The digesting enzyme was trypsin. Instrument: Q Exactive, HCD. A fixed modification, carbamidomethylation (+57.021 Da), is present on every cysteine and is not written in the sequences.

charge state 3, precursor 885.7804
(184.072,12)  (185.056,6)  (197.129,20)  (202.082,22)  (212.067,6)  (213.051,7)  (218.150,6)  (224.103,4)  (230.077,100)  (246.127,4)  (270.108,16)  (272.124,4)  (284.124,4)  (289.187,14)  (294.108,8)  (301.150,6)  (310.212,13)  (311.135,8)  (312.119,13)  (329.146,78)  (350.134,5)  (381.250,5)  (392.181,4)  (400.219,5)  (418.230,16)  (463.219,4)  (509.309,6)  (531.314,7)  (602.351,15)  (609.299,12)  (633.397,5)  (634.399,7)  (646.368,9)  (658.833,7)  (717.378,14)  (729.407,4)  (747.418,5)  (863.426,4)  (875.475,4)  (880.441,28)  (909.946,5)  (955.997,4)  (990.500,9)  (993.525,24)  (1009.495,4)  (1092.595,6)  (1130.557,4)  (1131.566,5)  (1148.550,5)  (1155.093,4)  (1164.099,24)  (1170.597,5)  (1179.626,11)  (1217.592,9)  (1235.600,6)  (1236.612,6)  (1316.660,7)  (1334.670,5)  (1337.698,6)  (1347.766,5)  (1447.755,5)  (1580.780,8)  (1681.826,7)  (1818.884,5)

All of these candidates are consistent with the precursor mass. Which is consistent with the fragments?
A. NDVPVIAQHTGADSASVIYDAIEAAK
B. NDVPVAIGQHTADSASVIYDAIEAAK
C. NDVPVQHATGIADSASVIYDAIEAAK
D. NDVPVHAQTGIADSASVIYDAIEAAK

Result: A, NDVPVIAQHTGADSASVIYDAIEAAK.

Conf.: 99%
Labelled peaks: 197.129 -> int(VP) | 202.082 -> a2 | 212.067 -> b2-H2O | 213.051 -> b2-NH3 | 218.150 -> y2 | 230.077 -> b2 | 272.124 -> int(EAA) | 289.187 -> y3 | 301.150 -> a3 | 310.212 -> int(PVI) | 311.135 -> b3-H2O | 312.119 -> b3-NH3 | 329.146 -> b3 | 350.134 -> int(YDA) | 381.250 -> int(PVIA) | 392.181 -> int(IYD) | 400.219 -> y4-H2O | 418.230 -> y4 | 463.219 -> int(IYDA) | 509.309 -> int(PVIAQ) | 531.314 -> y5 | 602.351 -> y6 | 646.368 -> int(PVIAQH) | 717.378 -> y7 | 880.441 -> y8 | 909.946 -> y18²⁺ | 993.525 -> y9 | 1009.495 -> y20²⁺ | 1092.595 -> y10 | 1155.093 -> y23-H2O²⁺ | 1164.099 -> y23²⁺ | 1179.626 -> y11 | 1337.698 -> y13 | 1580.780 -> y16 | 1681.826 -> y17 | 1818.884 -> y18